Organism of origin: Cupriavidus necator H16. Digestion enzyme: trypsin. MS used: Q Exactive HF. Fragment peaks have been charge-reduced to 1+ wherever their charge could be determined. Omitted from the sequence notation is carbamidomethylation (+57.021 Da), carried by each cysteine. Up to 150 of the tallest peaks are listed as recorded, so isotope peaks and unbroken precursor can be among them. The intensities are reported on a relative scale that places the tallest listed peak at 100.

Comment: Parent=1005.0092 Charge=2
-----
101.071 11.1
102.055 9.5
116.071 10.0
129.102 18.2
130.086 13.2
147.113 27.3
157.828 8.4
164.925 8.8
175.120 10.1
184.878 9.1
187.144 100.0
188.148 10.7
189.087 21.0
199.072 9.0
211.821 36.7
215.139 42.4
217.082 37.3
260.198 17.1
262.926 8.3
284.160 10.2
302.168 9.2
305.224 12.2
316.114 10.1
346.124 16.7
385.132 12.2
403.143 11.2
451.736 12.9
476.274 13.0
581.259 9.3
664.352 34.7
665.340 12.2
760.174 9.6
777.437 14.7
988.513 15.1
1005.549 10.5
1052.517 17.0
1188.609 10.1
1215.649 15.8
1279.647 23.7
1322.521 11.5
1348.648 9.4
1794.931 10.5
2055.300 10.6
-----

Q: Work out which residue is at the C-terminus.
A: Lysine (K)

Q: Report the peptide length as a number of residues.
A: Number of residues: 18.

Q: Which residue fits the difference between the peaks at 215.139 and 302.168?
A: Measured gap 87.029 versus residue mass 87.032: a match to serine (S).

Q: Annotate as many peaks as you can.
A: 101.07 imm. Q; 102.06 imm. E; 129.10 y1-H2O; 130.09 y1-NH3; 147.11 y1; 187.14 a2; 188.15 a2 M+1; 189.09 internal ST; 199.07 internal SE-H2O; 215.14 b2; 217.08 internal SE; 260.20 y2; 284.16 b3-H2O; 302.17 b3; 316.11 internal EEG; 346.12 internal SEE; 403.14 internal SEEG; 476.27 y4; 664.35 y6; 777.44 y7; 1052.52 y9; 1279.65 y11

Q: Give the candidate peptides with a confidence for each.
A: TLSEEGINIQM(+15.99)ISTSEIK (0.99)

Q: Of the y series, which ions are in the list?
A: y1, y2, y4, y6, y7, y9 and y11.

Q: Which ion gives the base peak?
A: The m/z 187.144 peak is a2, meaning the first 2 residues (TL), charge 1+, minus CO.

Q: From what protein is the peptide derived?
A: Aspartokinase (lysC, Q0KCA5), residues 373 to 390.